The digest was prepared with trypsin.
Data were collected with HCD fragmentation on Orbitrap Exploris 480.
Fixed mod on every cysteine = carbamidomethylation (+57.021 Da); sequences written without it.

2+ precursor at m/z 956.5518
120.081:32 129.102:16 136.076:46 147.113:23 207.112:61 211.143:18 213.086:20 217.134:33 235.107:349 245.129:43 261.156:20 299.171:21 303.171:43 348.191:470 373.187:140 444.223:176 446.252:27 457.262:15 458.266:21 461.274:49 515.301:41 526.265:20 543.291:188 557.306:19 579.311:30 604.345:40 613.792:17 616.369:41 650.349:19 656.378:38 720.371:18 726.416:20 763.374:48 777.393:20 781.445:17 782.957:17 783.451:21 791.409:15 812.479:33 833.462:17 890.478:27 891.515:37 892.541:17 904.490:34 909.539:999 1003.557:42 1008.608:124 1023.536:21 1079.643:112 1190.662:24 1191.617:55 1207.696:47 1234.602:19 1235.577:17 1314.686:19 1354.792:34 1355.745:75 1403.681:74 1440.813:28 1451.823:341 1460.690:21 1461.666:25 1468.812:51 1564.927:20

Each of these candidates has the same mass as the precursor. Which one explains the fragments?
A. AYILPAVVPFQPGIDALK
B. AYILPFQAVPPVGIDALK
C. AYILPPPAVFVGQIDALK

B, peptide AYILPFQAVPPVGIDALK.

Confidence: firm, 99%
Peak annotations: imm. F = 120.081, y1-H2O = 129.102, imm. Y = 136.076, y1 = 147.113, a2 = 207.112, int. LP = 211.143, int. PF-CO = 217.134, b2 = 235.107, int. PF = 245.129, int. QAV = 299.171, b3 = 348.191, int. PFQ = 373.187, int. PFQA = 444.223, b4 = 461.274, int. PFQAV = 543.291, int. PPVGID = 579.311, y6 = 616.369, y14^2 = 726.416, y15^2 = 782.957, y8 = 812.479, b7 = 833.462, b8 = 904.490, y9 = 909.539, b9 = 1003.557, y10 = 1008.608, y11 = 1079.643, y12 = 1207.696, y14 = 1451.823